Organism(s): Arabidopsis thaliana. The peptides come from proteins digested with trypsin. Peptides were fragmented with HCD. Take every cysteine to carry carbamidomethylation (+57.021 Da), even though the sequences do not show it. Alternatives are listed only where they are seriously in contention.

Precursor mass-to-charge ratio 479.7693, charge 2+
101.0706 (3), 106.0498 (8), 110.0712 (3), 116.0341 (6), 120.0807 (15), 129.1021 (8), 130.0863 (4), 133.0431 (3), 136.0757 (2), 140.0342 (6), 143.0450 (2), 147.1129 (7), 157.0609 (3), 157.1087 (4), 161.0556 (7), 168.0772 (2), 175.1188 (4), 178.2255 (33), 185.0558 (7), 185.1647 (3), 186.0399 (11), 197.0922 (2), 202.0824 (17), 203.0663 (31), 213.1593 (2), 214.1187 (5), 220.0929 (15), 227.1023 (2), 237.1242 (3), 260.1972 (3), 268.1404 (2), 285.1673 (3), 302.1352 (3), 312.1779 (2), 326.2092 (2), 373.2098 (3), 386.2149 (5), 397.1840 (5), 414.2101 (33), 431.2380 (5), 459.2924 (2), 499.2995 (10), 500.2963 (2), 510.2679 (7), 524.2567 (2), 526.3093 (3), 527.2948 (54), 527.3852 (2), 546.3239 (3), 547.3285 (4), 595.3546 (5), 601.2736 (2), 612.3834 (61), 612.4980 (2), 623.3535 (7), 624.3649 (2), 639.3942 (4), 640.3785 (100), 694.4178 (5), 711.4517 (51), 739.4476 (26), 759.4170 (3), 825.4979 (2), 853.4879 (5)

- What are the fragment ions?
  106.0498: y1
220.0929: y2
285.1673: b2
414.2101: b3
527.2948: b4
640.3785: b5
739.4476: b6
853.4879: b7
202.0824: y2-H2O
203.0663: y2-NH3
302.1352: y3-NH3
268.1404: b2-NH3
397.1840: b3-NH3
510.2679: b4-NH3
623.3535: b5-NH3
312.1779: b5-NH3++
386.2149: a3
499.2995: a4
612.3834: a5
711.4517: a6
825.4979: a7
185.1647: int LV-CO
213.1593: int LV
214.1187: int VN
101.0706: Q immonium

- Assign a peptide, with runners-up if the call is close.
  RQELLVNS
Conf.: secure, 99%